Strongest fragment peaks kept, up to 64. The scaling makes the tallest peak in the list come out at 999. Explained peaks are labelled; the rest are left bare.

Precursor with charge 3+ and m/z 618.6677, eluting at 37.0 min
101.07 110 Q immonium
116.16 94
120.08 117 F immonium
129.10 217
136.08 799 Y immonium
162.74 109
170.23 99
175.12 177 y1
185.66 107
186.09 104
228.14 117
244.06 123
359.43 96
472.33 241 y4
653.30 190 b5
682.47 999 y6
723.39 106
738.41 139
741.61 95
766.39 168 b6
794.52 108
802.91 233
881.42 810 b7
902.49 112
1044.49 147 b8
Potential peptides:
1. RGEFYLDYQPILALR (confidence 0.90)
PTMs: none; Molecular formula: C87H132N22O23; Calculated monoisotopic mass: 1852.9836 Da; Mass error: -1.2 ppm; From protein: Histidine kinase (C3Y92_00640, A0A4P6HHJ8); Position in protein: 560-574; Order not shown by the fragments: R1-Y5, P10-I11, L12-L14

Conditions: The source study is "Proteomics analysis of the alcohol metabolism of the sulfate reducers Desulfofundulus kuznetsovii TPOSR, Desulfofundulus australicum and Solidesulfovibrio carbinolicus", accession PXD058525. Recorded for this sample: material: cells; genotype: wild type; treatment: electron donor: ethanol; dose: 20 mM; medium: sulfate basal medium with cobalt and vitamin B12; time: mid-exponential phase. Protease for the digest: trypsin. These are HCD spectra acquired on Orbitrap Exploris 480.